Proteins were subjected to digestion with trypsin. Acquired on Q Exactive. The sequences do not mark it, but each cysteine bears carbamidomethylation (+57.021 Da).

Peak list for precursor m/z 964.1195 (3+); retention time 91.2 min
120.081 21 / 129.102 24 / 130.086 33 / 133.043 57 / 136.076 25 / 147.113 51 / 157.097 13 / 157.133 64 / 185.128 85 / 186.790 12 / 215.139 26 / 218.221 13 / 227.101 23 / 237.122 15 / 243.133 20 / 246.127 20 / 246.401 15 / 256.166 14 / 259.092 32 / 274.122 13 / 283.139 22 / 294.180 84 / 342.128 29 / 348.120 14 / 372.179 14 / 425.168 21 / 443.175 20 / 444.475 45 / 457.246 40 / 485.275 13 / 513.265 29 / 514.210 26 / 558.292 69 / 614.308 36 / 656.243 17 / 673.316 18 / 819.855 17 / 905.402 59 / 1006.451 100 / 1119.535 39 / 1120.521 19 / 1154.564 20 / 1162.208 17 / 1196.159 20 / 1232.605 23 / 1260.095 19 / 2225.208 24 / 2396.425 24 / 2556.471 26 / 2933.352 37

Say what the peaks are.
[(147.11, "y1 +K"), (294.18, "y2 +F"), (457.25, "y3 +Y"), (558.29, "y4 +T"), (673.32, "y5 +D"), (905.40, "y7 +TM"), (1006.45, "y8 +T"), (1119.54, "y9 +L"), (1232.61, "y10 +L"), (185.13, "b2 +AL"), (256.17, "b3 +A"), (513.27, "b6 +EGA"), (614.31, "b7 +T"), (129.10, "y1-H2O"), (130.09, "y1-NH3"), (157.13, "a2"), (215.14, "internal LT"), (227.10, "internal PE"), (243.13, "internal IE"), (246.13, "internal CI-CO"), (259.09, "internal EE"), (274.12, "internal CI"), (342.13, "internal PED"), (348.12, "internal TMD"), (443.18, "internal TPED"), (514.21, "internal PEDTA"), (120.08, "imm. F"), (133.04, "imm. C(cam)"), (136.08, "imm. Y")]

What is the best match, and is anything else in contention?
#1 ALAEGATPEDTACIEELLTTMDTYFK | 0.99

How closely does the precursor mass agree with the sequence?
The computed m/z is 964.1173; the error is therefore +2.3 ppm.